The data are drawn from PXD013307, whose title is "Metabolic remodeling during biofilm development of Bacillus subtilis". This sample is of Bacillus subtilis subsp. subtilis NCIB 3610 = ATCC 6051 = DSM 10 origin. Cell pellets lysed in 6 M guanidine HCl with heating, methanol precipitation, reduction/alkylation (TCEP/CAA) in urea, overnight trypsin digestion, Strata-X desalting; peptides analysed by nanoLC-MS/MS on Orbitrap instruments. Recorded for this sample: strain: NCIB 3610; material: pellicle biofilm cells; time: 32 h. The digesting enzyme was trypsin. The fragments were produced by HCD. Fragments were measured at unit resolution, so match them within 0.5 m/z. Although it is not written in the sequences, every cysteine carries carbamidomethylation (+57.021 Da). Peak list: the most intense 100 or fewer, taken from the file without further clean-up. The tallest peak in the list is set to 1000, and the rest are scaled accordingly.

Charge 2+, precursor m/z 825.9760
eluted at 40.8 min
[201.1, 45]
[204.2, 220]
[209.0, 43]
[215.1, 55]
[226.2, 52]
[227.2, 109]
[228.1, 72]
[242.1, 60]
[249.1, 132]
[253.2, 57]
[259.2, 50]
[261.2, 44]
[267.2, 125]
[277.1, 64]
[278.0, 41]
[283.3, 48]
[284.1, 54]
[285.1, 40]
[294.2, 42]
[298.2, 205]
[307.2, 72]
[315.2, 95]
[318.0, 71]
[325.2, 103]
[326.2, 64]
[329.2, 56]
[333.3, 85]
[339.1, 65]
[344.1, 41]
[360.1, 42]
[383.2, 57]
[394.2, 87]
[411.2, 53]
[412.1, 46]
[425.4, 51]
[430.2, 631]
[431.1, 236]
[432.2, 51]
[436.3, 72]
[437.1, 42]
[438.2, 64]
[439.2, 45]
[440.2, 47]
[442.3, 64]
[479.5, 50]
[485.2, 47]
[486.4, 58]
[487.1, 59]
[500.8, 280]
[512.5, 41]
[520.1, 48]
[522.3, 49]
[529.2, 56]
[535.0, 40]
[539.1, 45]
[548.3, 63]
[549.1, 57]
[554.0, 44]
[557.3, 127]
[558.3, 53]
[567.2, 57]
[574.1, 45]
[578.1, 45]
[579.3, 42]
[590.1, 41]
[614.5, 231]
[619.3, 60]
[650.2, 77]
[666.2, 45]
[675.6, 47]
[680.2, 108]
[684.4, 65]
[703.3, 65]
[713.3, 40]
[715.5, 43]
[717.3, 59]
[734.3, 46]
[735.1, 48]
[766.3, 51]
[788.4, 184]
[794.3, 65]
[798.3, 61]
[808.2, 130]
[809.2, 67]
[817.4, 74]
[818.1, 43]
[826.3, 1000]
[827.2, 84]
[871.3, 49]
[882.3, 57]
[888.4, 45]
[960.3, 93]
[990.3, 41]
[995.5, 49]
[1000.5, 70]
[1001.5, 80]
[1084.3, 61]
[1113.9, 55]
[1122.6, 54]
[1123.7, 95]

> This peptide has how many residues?
15 amino acid residues.

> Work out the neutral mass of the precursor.
From (m/z − 1.00728) × 2 we get 1649.937 Da.

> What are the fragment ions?
* 204.2 = y2
* 333.3 = y3
* 430.2 = y4
* 529.2 = y5
* 226.2 = b2
* 325.2 = b3
* 438.2 = b4
* 794.3 = b7
* 1122.6 = b10
* 315.2 = y3-18
* 209.0 = b2-17
* 307.2 = b3-18
* 548.3 = b5-18
* 431.1 = y4 iso1

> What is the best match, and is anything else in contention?
KPVLQDISLQVPEGK (confident, 99%)

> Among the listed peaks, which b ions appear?
b2, b3, b4, b7 and b10.

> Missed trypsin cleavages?
Zero missed sites.